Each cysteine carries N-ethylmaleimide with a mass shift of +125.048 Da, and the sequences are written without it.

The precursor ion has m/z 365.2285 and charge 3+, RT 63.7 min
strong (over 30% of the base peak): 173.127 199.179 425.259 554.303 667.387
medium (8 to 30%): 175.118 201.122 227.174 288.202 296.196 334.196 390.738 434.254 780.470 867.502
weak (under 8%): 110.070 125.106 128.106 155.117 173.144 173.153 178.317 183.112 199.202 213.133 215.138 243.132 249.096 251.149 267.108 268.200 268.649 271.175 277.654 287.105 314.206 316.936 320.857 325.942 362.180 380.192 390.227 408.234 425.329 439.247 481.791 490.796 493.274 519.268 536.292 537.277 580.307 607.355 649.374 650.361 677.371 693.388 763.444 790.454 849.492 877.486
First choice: LLSLIEHLR - near certain
Chemical formula: C50H88N14O13; Monoisotopic mass: 1092.6655 Da; Precursor error: -1.7 ppm; Matched intensity: 94%; Bonds covered: 8 of 8; Stretches of unproven order: none
What each peak is:
* 110.070 = immonium H
* 173.127 = int. LS-CO
* 175.118 = y1
* 183.112 = int. LS-H2O
* 199.179 = a2
* 201.122 = int. LS
* 213.133 = y3²⁺
* 215.138 = int. IE-CO
* 227.174 = b2
* 243.132 = int. IE
* 249.096 = int. EH-H2O
* 251.149 = int. HL
* 267.108 = int. EH
* 268.649 = y4-H2O²⁺
* 271.175 = y2-NH3
* 277.654 = y4²⁺
* 288.202 = y2
* 296.196 = b3-H2O
* 314.206 = b3
* 334.196 = y5²⁺
* 362.180 = int. IEH-H2O
* 380.192 = int. IEH
* 390.738 = y6²⁺
* 408.234 = y3-NH3
* 425.259 = y3
* 434.254 = y7²⁺
* 481.791 = y8-H2O²⁺
* 490.796 = y8²⁺
* 493.274 = int. LIEH
* 536.292 = y4-H2O
* 537.277 = y4-NH3
* 554.303 = y4
* 649.374 = y5-H2O
* 650.361 = y5-NH3
* 667.387 = y5
* 763.444 = y6-NH3
* 780.470 = y6
* 849.492 = y7-H2O
* 867.502 = y7

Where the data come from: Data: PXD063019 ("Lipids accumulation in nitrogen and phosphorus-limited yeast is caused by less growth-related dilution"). Species in the dataset: Yarrowia lipolytica and Rhodotorula toruloides. Experimental condition: strain: IFO0880; material: cells; method: label-free data-dependent acquisition, Orbitrap Fusion Lumos. Digestion was done with trypsin. Spectra were acquired by HCD fragmentation.